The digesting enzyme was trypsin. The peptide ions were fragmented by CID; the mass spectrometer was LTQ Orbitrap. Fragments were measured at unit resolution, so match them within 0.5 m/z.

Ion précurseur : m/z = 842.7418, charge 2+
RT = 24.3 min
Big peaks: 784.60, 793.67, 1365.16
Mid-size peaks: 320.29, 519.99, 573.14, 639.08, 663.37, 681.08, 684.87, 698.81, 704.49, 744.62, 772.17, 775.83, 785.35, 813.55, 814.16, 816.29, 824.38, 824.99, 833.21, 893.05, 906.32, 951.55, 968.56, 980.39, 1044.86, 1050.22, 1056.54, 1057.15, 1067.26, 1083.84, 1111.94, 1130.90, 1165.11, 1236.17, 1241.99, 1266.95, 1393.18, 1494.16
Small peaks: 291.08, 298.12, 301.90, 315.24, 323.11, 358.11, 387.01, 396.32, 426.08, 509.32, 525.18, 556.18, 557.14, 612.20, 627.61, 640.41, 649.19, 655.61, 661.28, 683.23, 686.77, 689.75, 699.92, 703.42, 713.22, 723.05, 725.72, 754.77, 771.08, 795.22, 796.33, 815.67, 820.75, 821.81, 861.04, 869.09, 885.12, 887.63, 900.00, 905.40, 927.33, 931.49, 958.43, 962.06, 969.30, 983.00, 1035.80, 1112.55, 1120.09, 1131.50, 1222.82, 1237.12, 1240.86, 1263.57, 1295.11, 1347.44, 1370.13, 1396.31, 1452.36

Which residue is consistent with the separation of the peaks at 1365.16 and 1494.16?
The observed gap, 129.00, agrees with the residue mass of glutamate (E), 129.04.

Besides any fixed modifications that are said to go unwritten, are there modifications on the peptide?
Yes, specifically phosphorylation on S6 and phosphorylation on S8.

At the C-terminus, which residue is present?
Aspartate (D).

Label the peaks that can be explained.
301.90  y3-H2O+
426.08  b4-H2O+
519.99  y5+
573.14  b5+
649.19  y6+
723.05  b6-NH3+
771.08  b7-H3PO4+
793.67  precursor-H3PO4++
816.29  y7+
869.09  b7+
1067.26  b9-H3PO4+
1165.11  b9+
1236.17  b10+
1237.12  b10+ 13C
1365.16  b11+
1370.13  y11+
1396.31  b12-H3PO4+
1494.16  b12+

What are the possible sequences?
NAEEES(+79.97)ES(+79.97)EAEEGD (99%)

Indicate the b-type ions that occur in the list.
b5, b7, b9, b10, b11 and b12.

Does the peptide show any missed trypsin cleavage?
Zero.